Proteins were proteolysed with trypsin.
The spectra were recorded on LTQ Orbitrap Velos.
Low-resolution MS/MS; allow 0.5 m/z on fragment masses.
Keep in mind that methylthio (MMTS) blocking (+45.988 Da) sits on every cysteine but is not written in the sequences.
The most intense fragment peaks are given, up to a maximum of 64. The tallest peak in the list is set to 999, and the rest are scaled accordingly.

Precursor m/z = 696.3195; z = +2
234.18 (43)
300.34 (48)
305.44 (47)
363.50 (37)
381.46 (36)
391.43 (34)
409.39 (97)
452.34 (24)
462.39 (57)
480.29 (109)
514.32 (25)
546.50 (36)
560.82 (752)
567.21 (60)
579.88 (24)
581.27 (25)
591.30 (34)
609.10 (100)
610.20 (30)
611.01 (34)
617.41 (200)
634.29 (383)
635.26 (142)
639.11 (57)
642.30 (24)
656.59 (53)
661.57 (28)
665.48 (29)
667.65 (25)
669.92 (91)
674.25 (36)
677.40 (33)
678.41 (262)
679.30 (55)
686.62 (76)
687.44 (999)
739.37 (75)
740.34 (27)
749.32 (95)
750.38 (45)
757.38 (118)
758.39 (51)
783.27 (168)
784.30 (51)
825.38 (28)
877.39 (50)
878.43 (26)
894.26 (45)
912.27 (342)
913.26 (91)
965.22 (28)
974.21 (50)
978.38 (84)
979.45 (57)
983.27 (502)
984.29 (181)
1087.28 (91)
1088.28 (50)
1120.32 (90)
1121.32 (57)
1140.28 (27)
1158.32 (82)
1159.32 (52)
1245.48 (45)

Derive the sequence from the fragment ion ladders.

Precursor: m/z 696.3195; charge: 2+; neutral mass: 1390.624 Da.

y series from the C-terminal end, starting value H2O + H+ (19.018):
y2 234.18: +215.16 = a gap that fits K/Q + S, or N + T (order open)
y ion 567.21: +333.03 = a gap that fits F + W, or M(+15.99) + W (order open)
y ion 783.27: +216.06 = a gap that fits D + T, or E + S (order open)
y ion 912.27: +129.00 = E
y ion 983.27: +71.00 = A
y ion 1120.32: +137.05 = H
Intact peptide (MH+) less the final y ion: 271.31 = a gap that fits D + R (order open)

b ladder from the N-terminus, baseline proton = 1.007:
b ion 409.39: +408.38 = a gap that this step does not resolve
b ion 480.29: +70.90 = A
b ion 609.10: +128.81 = E
b ion 825.38: +216.28 = a gap that fits D + T, or E + S (order open)
b ion 974.21: +148.83 = C(+45.99)
b ion 1087.28: +113.07 = L/I
b ion 1158.32: +71.04 = A
b ion 1245.48: +87.16 = S
From the last b ion to the whole peptide (MH+, less water): 128.14 = K/Q

These steps get as far as [271.31 Da]HAE[216.28 Da]CLAS(K/Q), leaving the gaps open. Any L could be I.

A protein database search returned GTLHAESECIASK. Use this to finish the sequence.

271.31: GTL, 271.153 by calculation
216.28: SE, 216.075 by calculation
Its calculated mass is 1390.622 Da, and the precursor gives 1390.624.

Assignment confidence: 99%
Interpreted peaks: 234.18 [y2]; 409.39 [b4]; 480.29 [b5]; 560.82 [y10++]; 567.21 [y5]; 581.27 [a6]; 591.30 [b6-H2O]; 609.10 [b6]; 610.20 [b6 isotope]; 617.41 [y11++]; 667.65 [y12++]; 687.44 [p-H2O++]; 783.27 [y7]; 784.30 [y7 isotope]; 825.38 [b8]; 894.26 [y8-H2O]; 912.27 [y8]; 913.26 [y8 isotope]; 965.22 [y9-H2O]; 974.21 [b9]; 983.27 [y9]; 984.29 [y9 isotope]; 1087.28 [b10]; 1088.28 [b10 isotope]; 1120.32 [y10]; 1121.32 [y10 isotope]; 1140.28 [b11-H2O]; 1158.32 [b11]; 1159.32 [b11 isotope]; 1245.48 [b12]